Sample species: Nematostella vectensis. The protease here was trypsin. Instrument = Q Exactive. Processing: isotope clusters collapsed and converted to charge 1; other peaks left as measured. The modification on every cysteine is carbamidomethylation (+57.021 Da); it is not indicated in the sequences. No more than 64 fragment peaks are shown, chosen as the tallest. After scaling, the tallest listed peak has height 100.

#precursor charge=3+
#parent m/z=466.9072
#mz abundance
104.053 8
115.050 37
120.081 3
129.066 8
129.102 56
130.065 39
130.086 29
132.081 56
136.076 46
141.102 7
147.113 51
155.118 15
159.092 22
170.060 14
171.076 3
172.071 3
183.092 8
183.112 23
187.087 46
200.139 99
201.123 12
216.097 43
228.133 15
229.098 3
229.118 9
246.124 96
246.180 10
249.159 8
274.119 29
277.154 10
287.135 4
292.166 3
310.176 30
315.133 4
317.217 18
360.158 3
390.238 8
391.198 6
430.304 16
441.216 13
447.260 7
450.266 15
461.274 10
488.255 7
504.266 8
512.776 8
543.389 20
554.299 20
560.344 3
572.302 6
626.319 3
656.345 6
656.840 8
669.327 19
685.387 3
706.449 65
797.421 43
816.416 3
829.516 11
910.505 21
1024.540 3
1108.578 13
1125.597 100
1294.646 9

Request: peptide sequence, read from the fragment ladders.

The 3+ precursor ion, m/z 466.9072, has neutral mass 1397.700 Da.

Starting from water plus a proton (19.018), the y series reads from the C-terminus:
y1 147.113: +128.095 = K
y2 310.176: +163.063 = Y
y3 441.216: +131.040 = M
y4 554.299: +113.083 = L/I
y5 669.327: +115.028 = D
y6 797.421: +128.094 = K
y7 910.505: +113.084 = L/I
y8 1024.540: +114.035 = N
y9 1125.597: +101.057 = T
Beyond the last y ion, up to the whole peptide (MH+): 273.11 = possibly C(+57.02) + L/I, or S + W

Putting the steps together: [273.11 Da]TNLKDLMYK. This is not a full sequence. I and L are not distinguished.

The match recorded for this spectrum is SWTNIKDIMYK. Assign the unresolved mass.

The gap of 273.11 is SW, calculated 273.111.
The whole peptide comes to 1397.701 Da, against 1397.700 measured.

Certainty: firm, 99%
Annotation: imm. M = 104.05 | y1-H2O = 129.10 | y1-NH3 = 130.09 | imm. Y = 136.08 | y1 = 147.11 | imm. W = 159.09 | internal-NI-CO = 200.14 | internal-DI-CO = 201.12 | internal-TN = 216.10 | internal-NI = 228.13 | internal-DI = 229.12 | a2 = 246.12 | b2 = 274.12 | y2-H2O = 292.17 | y2 = 310.18 | internal-DIM = 360.16 | y3 = 441.22 | internal-KDIM = 488.26 | y8-NH3++ = 504.27 | y8++ = 512.78 | y4 = 554.30 | y10++ = 656.35 | y5 = 669.33 | y6 = 797.42 | y7 = 910.51 | y8 = 1024.54 | y9-NH3 = 1108.58 | y9 = 1125.60 | y10-NH3 = 1294.65